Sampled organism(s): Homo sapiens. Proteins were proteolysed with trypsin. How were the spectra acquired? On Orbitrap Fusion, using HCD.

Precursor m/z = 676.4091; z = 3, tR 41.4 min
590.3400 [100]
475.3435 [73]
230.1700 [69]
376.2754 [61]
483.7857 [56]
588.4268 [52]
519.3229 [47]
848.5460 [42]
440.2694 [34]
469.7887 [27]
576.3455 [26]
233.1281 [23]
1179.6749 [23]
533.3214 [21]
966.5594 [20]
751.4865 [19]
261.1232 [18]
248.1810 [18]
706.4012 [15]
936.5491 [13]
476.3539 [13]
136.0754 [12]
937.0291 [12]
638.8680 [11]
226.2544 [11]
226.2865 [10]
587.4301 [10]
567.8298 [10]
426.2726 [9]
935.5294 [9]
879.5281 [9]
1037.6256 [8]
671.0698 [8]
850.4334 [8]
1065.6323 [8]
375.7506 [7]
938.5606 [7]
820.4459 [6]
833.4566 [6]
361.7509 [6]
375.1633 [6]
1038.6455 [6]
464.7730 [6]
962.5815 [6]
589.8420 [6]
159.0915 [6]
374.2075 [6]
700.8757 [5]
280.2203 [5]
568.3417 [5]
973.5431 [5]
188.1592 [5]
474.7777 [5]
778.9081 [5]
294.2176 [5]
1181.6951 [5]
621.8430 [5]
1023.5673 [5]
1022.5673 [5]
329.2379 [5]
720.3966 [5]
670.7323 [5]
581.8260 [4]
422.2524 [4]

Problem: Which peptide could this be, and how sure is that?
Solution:
#1 [TMT6plex]-K[TMT6plex]YESVNPYIVK[TMT6plex] | almost certain, 99%

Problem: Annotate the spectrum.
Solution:
* 590.34 = b6^2
* 475.34 = y2
* 230.17 = whole tag
* 376.28 = y1
* 483.79 = b4^2
* 588.43 = y3
* 848.55 = y5
* 440.27 = b3^2
* 233.13 = int(PY-CO)
* 1179.67 = b6
* 533.32 = b5^2
* 966.56 = b4
* 751.49 = y4
* 261.12 = int(PY)
* 136.08 = Y immonium
* 638.87 = b7^2
* 587.43 = b1
* 879.53 = b3
* 671.07 = precursor-NH3^3 isotope
* 1065.63 = b5
* 375.75 = b2^2
* 375.16 = int(NPY)
* 962.58 = y6
* 374.21 = int(PYI)
* 474.78 = b4-H2O^2
* 294.22 = b1^2
* 720.40 = b8^2
* 670.73 = precursor-NH3^3
* 581.83 = b6-NH3^2

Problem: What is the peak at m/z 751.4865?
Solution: m/z 751.4865 is labelled y4, which refers to the last 4 residues (YIVK), charge 1+.

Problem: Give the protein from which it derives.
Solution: Armadillo-like helical domain-containing protein 3 (ARMH3, Q5T2E6), residues 221 to 231.

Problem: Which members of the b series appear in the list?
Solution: b1, b2, b3, b4, b5, b6, b7 and b8.

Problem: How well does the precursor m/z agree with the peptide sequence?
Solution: Error in ppm: -0.8 (calculated m/z 676.4097).